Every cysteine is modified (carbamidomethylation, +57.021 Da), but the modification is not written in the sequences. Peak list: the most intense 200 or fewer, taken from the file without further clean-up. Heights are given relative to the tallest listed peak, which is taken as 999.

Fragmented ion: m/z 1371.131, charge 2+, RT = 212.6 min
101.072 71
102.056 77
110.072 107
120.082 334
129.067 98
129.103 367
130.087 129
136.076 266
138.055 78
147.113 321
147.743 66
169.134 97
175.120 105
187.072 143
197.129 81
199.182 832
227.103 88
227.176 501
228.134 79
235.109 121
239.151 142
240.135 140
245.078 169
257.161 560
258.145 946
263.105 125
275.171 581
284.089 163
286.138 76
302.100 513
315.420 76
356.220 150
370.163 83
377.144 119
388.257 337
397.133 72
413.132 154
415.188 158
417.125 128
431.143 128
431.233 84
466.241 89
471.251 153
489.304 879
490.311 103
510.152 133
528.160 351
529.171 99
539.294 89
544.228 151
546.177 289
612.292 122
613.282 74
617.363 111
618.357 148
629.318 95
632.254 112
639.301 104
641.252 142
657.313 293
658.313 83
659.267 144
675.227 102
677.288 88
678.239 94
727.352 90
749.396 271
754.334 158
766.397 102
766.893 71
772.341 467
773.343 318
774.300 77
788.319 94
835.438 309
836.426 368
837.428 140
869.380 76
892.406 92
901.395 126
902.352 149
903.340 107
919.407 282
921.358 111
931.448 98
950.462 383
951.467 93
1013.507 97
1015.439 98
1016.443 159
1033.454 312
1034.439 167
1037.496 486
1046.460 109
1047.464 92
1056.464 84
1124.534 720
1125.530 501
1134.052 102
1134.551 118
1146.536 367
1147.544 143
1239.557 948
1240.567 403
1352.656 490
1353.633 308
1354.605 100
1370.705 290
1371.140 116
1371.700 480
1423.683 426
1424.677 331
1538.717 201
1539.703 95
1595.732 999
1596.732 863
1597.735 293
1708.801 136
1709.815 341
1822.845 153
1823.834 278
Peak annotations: y1 = 147.113; y2 = 275.171; y3 = 388.257; y4 = 489.304; y5 = 618.357; y6 = 749.396; y7 = 836.426; y8 = 950.462; y9 = 1037.496; y10 = 1124.534; y11 = 1239.557; y12 = 1352.656; y13 = 1423.683; y14 = 1538.717; y15 = 1595.732; y16 = 1708.801; y17 = 1822.845; b2 = 227.176; b3 = 356.220; b4 = 471.251; b6 = 657.313; b7 = 772.341; b8 = 919.407; b9 = 1033.454; b10 = 1146.536; y1-H2O = 129.103; y1-NH3 = 130.087; y2-H2O = 257.161; y2-NH3 = 258.145; b6-H2O = 639.301; b7-H2O = 754.334; b8-H2O = 901.395; b9-H2O = 1015.439; b9-NH3 = 1016.443; a2 = 199.182; a6 = 629.318; prec^2 = 1371.140; internal-GE = 187.072; internal-NL = 228.134; internal-DF-CO = 235.109; internal-ED = 245.078; internal-DF = 263.105; internal-EDG-H2O = 284.089; internal-EDG = 302.100; internal-LEDG = 415.188; internal-DGED = 417.125; internal-EDGE = 431.143; Imm-Q = 101.072; Imm-E = 102.056; Imm-F = 120.082; y4+i = 490.311; b6+i = 658.313; b7+i = 773.343; y7+i = 837.428; y8+i = 951.467; y10+i = 1125.530; b10+i = 1147.544; y11+i = 1240.567; y13+i = 1424.677; y15+i = 1596.732; y15+2i = 1597.735; y17+i = 1823.834
First choice: LLEDGEDFNLGDALDSSNSMQ(+0.98)TIQK (good, 95%)
PTMs: deamidation on Q21 | Explained intensity: 72% | Protein: Keratin, type I cytoskeletal 18 (KRT18, P05783) | Order taken from the database: G5-E6

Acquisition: The sample originates from Homo sapiens. Sample conditions: material: cell line; strain: IOSE397. Digest: trypsin. Fragmentation by HCD.